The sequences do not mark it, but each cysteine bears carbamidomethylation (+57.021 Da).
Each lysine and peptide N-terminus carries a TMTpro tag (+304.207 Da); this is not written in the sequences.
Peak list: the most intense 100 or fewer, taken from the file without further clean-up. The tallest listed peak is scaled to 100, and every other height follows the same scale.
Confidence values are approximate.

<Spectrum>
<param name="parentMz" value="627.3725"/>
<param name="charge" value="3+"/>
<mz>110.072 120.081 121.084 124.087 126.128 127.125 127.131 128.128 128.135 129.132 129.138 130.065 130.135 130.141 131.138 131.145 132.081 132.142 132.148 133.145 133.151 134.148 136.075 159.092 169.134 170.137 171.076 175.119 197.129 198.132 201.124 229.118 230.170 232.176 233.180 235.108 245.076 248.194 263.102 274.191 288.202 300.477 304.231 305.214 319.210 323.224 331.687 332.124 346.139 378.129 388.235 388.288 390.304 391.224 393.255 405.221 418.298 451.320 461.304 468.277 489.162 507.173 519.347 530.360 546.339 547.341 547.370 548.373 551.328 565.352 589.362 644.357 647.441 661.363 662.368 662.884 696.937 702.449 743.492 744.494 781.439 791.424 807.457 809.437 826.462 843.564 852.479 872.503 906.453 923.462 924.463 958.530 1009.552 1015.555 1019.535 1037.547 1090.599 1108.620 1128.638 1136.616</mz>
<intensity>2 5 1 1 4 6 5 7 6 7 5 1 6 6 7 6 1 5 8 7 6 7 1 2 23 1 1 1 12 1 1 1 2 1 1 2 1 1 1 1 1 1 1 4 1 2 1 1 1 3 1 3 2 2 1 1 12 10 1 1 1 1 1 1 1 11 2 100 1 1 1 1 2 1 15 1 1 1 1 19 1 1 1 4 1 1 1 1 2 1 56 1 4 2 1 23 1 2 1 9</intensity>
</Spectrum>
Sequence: IEN[+0.9840]FDLVPVPK
Assignment confidence: 99%
Modified residues: deamidation on N3
Bond coverage: 10 of 10
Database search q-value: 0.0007
Protein match: Gelsolin (GSN, A0A9F2QAA5)
Location: 53-63
Observed mass: 1879.096 Da
Marked peaks: 548.37 [y2]; 924.46 [b5]; 1037.55 [b6]; 169.13 [int VP-CO]; 744.49 [y4]; 662.37 [b3]; 418.30 [b1]; 197.13 [int VP]; 547.34 [b2]; 451.32 [y1]; 1136.62 [b7]; 132.15 [reporter]; 129.13 [reporter]; 128.13 [reporter]; 134.15 [reporter]; 133.15 [reporter]; 131.14 [reporter]; 128.14 [reporter]; 131.15 [reporter]; 130.14 [reporter]; 130.14 [reporter]; 133.15 [reporter]; 127.13 [reporter]; 120.08 [imm(F)]; 132.14 [reporter]; 129.14 [reporter]; 127.13 [reporter]; 1009.55 [a6]; 305.21 [cleaved tag]; 126.13 [reporter]; 809.44 [b4]; 378.13 [int N[+0.9840]FD]; 1108.62 [a7]; 390.30 [a1]; 647.44 [y3]; 235.11 [int N[+0.9840]F-CO]; 906.45 [b5-H2O]; 170.14 [int VP-CO iso1]; 201.12 [int DL-CO]; 263.10 [int N[+0.9840]F]; 507.17 [int EN[+0.9840]FD]; 644.36 [b3-H2O]; 1019.54 [b6-H2O]; 519.35 [a2]; 198.13 [int VP iso1]; 530.36 [y2-H2O]; 843.56 [y5]; 229.12 [int DL]; 781.44 [a4]; 121.08 [imm(F) iso1]; 791.42 [b4-H2O]; 245.08 [int EN[+0.9840]]

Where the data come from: organism=Python bivittatus. Experimental condition: material: heart ventricle tissue; mixed: pooled feeding timepoints (TMT multiplex). The digest was prepared with trypsin. Acquired on Q Exactive HF-X. Fragment peaks have been charge-reduced to 1+ wherever their charge could be determined.